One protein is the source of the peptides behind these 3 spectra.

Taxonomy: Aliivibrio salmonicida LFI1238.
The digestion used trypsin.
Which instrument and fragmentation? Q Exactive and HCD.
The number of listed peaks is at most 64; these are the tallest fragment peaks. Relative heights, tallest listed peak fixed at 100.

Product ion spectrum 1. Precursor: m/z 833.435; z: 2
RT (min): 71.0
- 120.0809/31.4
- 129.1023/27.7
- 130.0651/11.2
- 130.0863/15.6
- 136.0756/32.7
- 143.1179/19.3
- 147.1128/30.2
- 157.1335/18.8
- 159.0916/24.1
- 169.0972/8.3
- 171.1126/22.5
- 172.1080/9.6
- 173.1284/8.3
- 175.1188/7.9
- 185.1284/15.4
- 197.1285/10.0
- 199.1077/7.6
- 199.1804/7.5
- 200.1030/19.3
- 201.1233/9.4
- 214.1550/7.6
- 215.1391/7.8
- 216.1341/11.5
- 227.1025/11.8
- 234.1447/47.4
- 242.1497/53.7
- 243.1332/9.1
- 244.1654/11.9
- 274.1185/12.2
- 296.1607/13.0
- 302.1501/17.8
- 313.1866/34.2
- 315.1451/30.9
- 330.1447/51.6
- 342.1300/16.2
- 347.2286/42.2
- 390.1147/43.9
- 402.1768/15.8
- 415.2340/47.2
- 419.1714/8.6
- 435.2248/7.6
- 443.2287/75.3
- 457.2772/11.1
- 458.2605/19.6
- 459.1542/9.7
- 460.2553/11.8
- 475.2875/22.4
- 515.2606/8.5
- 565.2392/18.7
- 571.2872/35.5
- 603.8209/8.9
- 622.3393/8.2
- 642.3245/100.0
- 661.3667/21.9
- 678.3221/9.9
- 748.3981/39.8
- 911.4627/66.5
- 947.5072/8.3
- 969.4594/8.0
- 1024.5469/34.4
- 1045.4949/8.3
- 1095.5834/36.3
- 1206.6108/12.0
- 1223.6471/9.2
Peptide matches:
* (-17.03)-QFALQAIYSWQISK: confident
Labelled peaks: 120.0809 -> immonium F | 129.1023 -> y1-H2O | 130.0863 -> y1-NH3 | 136.0756 -> immonium Y | 147.1128 -> y1 | 157.1335 -> internal-AL-CO | 159.0916 -> immonium W | 172.1080 -> internal-QA-CO | 173.1284 -> internal-IS-CO | 185.1284 -> internal-AL | 200.1030 -> internal-QA | 201.1233 -> internal-IS | 214.1550 -> internal-LQ-CO | 216.1341 -> y2-H2O | 234.1447 -> y2 | 242.1497 -> internal-LQ | 274.1185 -> internal-SW | 302.1501 -> a3 | 313.1866 -> internal-ALQ | 315.1451 -> internal-WQ | 330.1447 -> b3 | 347.2286 -> y3 | 402.1768 -> internal-SWQ | 415.2340 -> a4 | 435.2248 -> internal-AIYS | 443.2287 -> b4 | 457.2772 -> y4-H2O | 458.2605 -> y4-NH3 | 460.2553 -> internal-FALQ | 475.2875 -> y4 | 515.2606 -> internal-SWQI | 565.2392 -> internal-YSWQ | 571.2872 -> b5 | 642.3245 -> b6 | 661.3667 -> y5 | 748.3981 -> y6 | 911.4627 -> y7 | 1024.5469 -> y8 | 1095.5834 -> y9 | 1206.6108 -> y10-NH3 | 1223.6471 -> y10

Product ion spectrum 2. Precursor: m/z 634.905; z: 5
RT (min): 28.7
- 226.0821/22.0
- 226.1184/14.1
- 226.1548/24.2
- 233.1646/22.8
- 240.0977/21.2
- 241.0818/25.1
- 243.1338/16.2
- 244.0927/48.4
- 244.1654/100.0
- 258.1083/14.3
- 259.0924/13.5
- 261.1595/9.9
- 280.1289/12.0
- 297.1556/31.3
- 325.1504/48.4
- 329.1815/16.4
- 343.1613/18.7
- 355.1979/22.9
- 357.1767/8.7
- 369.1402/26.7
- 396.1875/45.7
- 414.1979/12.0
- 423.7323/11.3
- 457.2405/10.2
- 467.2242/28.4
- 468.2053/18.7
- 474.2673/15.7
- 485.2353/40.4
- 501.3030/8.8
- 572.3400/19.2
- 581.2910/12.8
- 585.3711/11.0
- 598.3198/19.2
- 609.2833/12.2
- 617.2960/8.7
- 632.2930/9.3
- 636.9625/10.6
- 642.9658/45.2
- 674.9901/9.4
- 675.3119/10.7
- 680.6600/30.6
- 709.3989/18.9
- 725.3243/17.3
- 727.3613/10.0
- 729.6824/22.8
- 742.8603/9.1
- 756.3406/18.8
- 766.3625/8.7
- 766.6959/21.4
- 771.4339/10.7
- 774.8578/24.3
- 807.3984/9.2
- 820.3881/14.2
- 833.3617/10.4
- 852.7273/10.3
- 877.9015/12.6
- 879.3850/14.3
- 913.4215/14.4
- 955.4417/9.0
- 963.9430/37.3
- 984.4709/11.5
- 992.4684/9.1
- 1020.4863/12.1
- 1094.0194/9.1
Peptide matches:
* ENVAAIEEQFLTADKYDEEEHHAKEPK: confident
Labelled peaks: 226.0821 -> b2-H2O | 226.1548 -> y2-H2O | 233.1646 -> internal-FL-CO | 240.0977 -> internal-EQ-H2O | 241.0818 -> internal-EE-H2O | 243.1338 -> internal-IE | 244.0927 -> b2 | 244.1654 -> y2 | 258.1083 -> internal-EQ | 259.0924 -> internal-EE | 261.1595 -> internal-FL | 325.1504 -> b3-H2O | 329.1815 -> internal-AKE | 343.1613 -> b3 | 355.1979 -> y3-H2O | 396.1875 -> b4-H2O | 414.1979 -> b4 | 423.7323 -> y7²⁺ | 457.2405 -> a5 | 467.2242 -> b5-H2O | 468.2053 -> b5-NH3 | 485.2353 -> b5 | 501.3030 -> y4 | 572.3400 -> y5 | 581.2910 -> b6-NH3 | 598.3198 -> b6 | 609.2833 -> y15³⁺ | 617.2960 -> y10²⁺ | 642.9658 -> y16³⁺ | 680.6600 -> y17³⁺ | 709.3989 -> y6 | 727.3613 -> b7 | 729.6824 -> y18³⁺ | 756.3406 -> y12²⁺ | 820.3881 -> y13²⁺ | 877.9015 -> y14²⁺ | 913.4215 -> y15²⁺ | 963.9430 -> y16²⁺ | 984.4709 -> b9 | 1020.4863 -> y17²⁺ | 1094.0194 -> y18²⁺

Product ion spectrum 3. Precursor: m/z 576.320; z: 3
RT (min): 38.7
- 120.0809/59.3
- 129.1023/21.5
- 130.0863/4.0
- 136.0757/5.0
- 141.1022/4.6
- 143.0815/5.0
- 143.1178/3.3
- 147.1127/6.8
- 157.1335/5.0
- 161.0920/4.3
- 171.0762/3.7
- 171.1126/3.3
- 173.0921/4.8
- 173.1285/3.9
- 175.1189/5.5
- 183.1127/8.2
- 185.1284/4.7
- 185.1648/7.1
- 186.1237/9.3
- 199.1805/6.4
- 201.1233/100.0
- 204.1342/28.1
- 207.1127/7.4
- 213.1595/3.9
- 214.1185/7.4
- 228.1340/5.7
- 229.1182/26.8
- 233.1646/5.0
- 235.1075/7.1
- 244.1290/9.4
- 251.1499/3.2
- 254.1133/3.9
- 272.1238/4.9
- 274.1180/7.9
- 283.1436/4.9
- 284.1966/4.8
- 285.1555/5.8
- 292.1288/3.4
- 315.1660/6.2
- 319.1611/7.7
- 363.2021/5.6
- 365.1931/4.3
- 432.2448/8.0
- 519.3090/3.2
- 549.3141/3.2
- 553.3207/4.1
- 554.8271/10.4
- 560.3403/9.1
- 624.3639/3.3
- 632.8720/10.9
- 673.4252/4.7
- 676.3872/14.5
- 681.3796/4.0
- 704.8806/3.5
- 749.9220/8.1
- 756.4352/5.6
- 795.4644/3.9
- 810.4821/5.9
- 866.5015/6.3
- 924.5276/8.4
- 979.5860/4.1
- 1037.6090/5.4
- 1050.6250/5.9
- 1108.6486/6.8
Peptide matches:
* DLFSGVALNHIKLDGK: confident
Labelled peaks: 120.0809 -> immonium F | 129.1023 -> y1-H2O | 130.0863 -> y1-NH3 | 143.1178 -> internal-VA-CO | 147.1127 -> y1 | 157.1335 -> internal-AL-CO | 171.1126 -> internal-VA | 185.1284 -> internal-AL | 186.1237 -> y2-H2O | 201.1233 -> a2 | 204.1342 -> y2 | 207.1127 -> internal-FS-CO | 228.1340 -> internal-LN | 229.1182 -> b2 | 235.1075 -> internal-FS | 244.1290 -> internal-SGV | 251.1499 -> internal-HI | 274.1180 -> internal-FSG-H2O | 284.1966 -> internal-VAL | 292.1288 -> internal-FSG | 315.1660 -> internal-SGVA | 319.1611 -> y3 | 365.1931 -> internal-LNH | 432.2448 -> y4 | 519.3090 -> y9²⁺ | 554.8271 -> y10²⁺ | 560.3403 -> y5 | 624.3639 -> y12-NH3²⁺ | 632.8720 -> y12²⁺ | 673.4252 -> y6 | 676.3872 -> y13²⁺ | 749.9220 -> y14²⁺ | 810.4821 -> y7 | 924.5276 -> y8 | 1037.6090 -> y9 | 1108.6486 -> y10

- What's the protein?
  Transcription antitermination protein NusB (nusB, B6EIA0).

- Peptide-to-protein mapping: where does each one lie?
  QFALQAIYSWQISK (15-28), ENVAAIEEQFLTADKYDEEEHHAKEPK (29-55), DLFSGVALNHIKLDGK (68-83).

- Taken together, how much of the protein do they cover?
  57 of 155 amino acid residues (37%).